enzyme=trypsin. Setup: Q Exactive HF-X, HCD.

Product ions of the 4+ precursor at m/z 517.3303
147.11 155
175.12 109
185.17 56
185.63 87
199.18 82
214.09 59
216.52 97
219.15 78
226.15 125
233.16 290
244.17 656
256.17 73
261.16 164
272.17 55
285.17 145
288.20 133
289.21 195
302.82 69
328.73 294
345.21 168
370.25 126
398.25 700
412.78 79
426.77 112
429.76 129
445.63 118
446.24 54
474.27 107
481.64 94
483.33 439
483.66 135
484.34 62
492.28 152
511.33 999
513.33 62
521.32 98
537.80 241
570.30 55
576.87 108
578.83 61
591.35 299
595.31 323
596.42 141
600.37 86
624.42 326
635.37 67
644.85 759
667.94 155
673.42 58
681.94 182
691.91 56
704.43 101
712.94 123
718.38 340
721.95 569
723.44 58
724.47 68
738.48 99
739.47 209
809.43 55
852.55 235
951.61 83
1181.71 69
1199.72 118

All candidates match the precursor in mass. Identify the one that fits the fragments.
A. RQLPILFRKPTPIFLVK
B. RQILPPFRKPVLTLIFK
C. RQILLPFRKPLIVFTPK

Candidate C: RQILLPFRKPLIVFTPK. How many b and y ions does each candidate match? 5 for A, 6 for B and 17 for C.

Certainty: 99%
Ions assigned: y1+ = 147.11; y2-H2O+ = 226.15; y2+ = 244.17; b4++ = 256.17; b2+ = 285.17; y3+ = 345.21; a3+ = 370.25; b3+ = 398.25; y4-H2O+ = 474.27; y12+++ = 481.64; y4+ = 492.28; b4+ = 511.33; b9++ = 576.87; y5+ = 591.35; a5+ = 596.42; b5+ = 624.42; y11++ = 673.42; b11++ = 681.94; y6+ = 704.43; y12-H2O++ = 712.94; y12++ = 721.95; b12++ = 738.48; b14-H2O++ = 852.55